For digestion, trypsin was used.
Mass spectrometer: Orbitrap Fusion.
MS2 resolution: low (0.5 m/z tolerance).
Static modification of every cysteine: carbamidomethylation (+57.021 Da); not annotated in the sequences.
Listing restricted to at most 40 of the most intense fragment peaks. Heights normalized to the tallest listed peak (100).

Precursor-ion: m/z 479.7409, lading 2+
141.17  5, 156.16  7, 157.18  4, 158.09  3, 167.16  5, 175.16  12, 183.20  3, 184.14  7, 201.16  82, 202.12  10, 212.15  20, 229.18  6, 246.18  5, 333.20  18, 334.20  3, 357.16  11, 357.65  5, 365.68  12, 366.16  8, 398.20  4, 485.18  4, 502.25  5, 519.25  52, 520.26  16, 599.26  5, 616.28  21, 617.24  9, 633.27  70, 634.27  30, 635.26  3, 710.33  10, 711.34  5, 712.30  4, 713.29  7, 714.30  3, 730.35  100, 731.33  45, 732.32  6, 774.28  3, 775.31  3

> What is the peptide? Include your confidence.
1) DIPNWSAR (99%)

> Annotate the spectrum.
y1: 175.16
y2: 246.18
y3: 333.20
y4: 519.25
y5: 633.27
y6: 730.35
y6(2+): 365.68
y4-17: 502.25
y5-17: 616.28
a2: 201.16
y4 iso1: 520.26
y5-17 iso1: 617.24
y5 iso1: 634.27
y6 iso1: 731.33

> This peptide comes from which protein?
Carbohydrate-selective porin OprB (Tery_4466, Q10WC1), residues 181 to 188.

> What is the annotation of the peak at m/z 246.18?
For m/z 246.18, the assignment is y2: the last 2 residues (AR), charge 1+.